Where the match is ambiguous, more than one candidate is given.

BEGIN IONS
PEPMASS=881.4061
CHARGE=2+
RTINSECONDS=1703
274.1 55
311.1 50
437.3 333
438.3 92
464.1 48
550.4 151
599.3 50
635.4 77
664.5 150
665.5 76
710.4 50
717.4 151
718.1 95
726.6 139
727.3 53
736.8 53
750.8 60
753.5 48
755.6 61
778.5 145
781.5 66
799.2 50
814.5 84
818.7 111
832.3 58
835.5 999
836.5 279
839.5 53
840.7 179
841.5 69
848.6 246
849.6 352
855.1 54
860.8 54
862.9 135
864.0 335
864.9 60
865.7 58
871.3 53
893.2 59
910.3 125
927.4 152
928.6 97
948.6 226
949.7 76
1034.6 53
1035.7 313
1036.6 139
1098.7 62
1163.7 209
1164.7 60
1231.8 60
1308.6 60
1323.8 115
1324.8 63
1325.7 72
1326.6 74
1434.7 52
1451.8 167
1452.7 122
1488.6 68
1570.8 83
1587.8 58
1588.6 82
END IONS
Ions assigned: 274.1 [y2]; 311.1 [b2]; 437.3 [y3]; 438.3 [y3 13C]; 550.4 [y4]; 599.3 [b4]; 664.5 [y5]; 665.5 [y5 13C]; 717.4 [y12-H2O²⁺]; 726.6 [y12²⁺]; 727.3 [b5]; 778.5 [y6]; 814.5 [b6]; 835.5 [y7]; 836.5 [y7 13C]; 910.3 [b7-NH3]; 927.4 [b7]; 928.6 [b7 13C]; 948.6 [y8]; 949.7 [y8 13C]; 1035.7 [y9]; 1036.6 [y9 13C]; 1163.7 [y10]; 1164.7 [y10 13C]; 1308.6 [b11-NH3]; 1323.8 [y11]; 1324.8 [y11 13C]; 1325.7 [b11]; 1326.6 [b11 13C]; 1434.7 [y12-NH3]; 1451.8 [y12]; 1452.7 [y12 13C]; 1488.6 [b12]; 1570.8 [b13-NH3]; 1587.8 [b13]
Peptide: YM[Oxidation]QC[Carbamidomethyl]QSLGNNLYVR
ID confidence: very high
Modified residues: oxidation on M2 and carbamidomethylation on C4 | Formula: C74H116N22O24S2 | Mass error: +0.1 ppm | Observed mass: 1760.798 Da

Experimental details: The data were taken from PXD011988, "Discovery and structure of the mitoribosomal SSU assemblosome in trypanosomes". Species sampled: Trypanosoma brucei brucei TREU927. Conditions of this sample: strain: TREU927; material: affinity-purified mitoribosomal small subunit assembly intermediate. The protein sample was treated with trypsin for digestion. MS/MS acquired on LTQ Orbitrap Elite. MS2 resolution: low (0.5 m/z tolerance).